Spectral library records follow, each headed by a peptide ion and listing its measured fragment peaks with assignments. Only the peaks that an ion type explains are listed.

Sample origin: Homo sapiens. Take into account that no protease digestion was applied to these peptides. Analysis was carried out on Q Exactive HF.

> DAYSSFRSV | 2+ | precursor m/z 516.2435
72.081 34 imm V
88.040 2 a1
118.086 6 y1
120.081 15 imm F
136.076 94 imm Y
159.077 26 a2
187.071 18 b2
187.108 2 y2-H2O
223.108 5 YS-CO internal
251.103 6 YS internal
350.136 6 b3
361.219 2 y3
414.208 3 y7-H2O++
508.289 9 y4
595.321 50 y5
682.351 100 y6
845.414 34 y7
Probability correct: 99%

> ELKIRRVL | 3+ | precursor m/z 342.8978
72.082 8 imm V
84.045 8 imm E-H2O
84.081 6 imm K-NH3
86.097 29 imm L/I
102.055 5 a1
132.102 2 y1
387.271 1 y3
526.346 2 y4-NH3
543.373 9 y4
639.428 2 y5-NH3
656.455 26 y5
767.524 15 y6-NH3
784.550 59 y6
796.515 7 b6
878.555 8 b7-NH3
895.581 100 b7
897.636 21 y7
Probability correct: 98%

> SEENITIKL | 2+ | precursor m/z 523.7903
74.061 4 imm T
84.045 4 imm E-H2O
84.081 27 imm K-NH3
86.097 74 imm L/I
101.108 3 imm K
102.056 9 imm E
132.102 29 y1
187.144 3 IT-CO internal
189.087 100 a2
199.072 3 b2-H2O
200.140 4 NI-CO internal
215.139 5 IT internal
217.082 82 b2
228.135 12 NI internal
242.186 16 y2-H2O
243.171 4 y2-NH3
244.093 11 EN internal
260.197 70 y2
311.171 13 NIT-H2O internal
329.182 4 NIT internal
339.167 3 ENI-H2O internal
343.236 2 TIK internal
346.125 13 b3
357.177 3 ENI internal
373.135 4 EEN internal
373.281 19 y3
442.155 4 b4-H2O
458.225 10 ENIT internal
460.167 9 b4
474.329 38 y4
556.226 3 b5-NH3
587.414 12 y5
656.293 4 b6-H2O
701.458 27 y6
812.487 4 y7-H2O
830.501 68 y7
Probability correct: 99%